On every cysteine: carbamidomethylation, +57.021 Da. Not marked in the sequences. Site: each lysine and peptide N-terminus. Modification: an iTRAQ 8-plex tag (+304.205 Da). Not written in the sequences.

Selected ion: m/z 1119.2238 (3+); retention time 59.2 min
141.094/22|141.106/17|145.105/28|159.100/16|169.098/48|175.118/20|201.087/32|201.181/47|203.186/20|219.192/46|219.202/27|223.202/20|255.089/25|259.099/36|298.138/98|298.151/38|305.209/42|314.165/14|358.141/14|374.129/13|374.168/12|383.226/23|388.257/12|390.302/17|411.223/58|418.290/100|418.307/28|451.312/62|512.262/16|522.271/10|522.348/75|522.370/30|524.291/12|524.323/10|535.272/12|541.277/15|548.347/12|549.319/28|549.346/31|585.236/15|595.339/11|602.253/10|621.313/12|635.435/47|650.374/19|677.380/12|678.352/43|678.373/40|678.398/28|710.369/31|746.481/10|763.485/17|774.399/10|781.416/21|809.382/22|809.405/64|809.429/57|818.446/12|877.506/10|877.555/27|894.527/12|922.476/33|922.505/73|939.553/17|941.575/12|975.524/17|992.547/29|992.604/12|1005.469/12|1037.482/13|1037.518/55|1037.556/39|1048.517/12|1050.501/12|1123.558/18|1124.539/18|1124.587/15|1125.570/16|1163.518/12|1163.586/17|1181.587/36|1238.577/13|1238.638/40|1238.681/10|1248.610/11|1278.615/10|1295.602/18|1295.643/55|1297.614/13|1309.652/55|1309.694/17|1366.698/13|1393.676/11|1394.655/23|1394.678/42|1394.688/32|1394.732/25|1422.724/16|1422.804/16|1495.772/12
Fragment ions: 451.312: y1 | 522.348: y2 | 635.435: y3 | 763.485: y4 | 877.555: y5 | 992.547: y6 | 1238.638: y8 | 1309.652: y9 | 1422.724: y10 | 418.290: b1 | 549.346: b2 | 678.373: b3 | 809.429: b4 | 922.505: b5 | 1037.518: b6 | 1124.539: b7 | 1181.587: b8 | 1295.643: b9 | 1394.688: b10 | 746.481: y4-NH3 | 975.524: y6-NH3 | 1163.586: b8-H2O | 1278.615: b9-NH3 | 390.302: a1 | 650.374: a3 | 781.416: a4 | 1366.698: a10 | 298.138: EPA internal | 374.129: DSGN internal | 411.223: PAEL internal | 595.339: PAELLA internal | 305.209: intact tag
Suggested sequence: IMEMIDSGNVEPAELLADMDNQIAK (very high, 99%)
PTMs: only the fixed ones; Calculated monoisotopic mass: 3354.6971 Da; Intensity explained: 46%; Bond coverage: 19 of 24; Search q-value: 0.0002; Neutral mass: 3354.650 Da; Order not shown by the fragments: E11-L15, D18-M19

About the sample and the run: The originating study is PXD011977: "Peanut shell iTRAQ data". The sample was prepared from Arachis hypogaea. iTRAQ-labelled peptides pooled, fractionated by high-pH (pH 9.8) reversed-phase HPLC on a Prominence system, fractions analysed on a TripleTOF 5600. Conditions of this sample: run type: fraction series; material: shell; extract: high-pH reversed-phase peptide fraction; itraq channels: mixed treatment conditions. The digestion used trypsin. Analysis was carried out on TripleTOF 5600.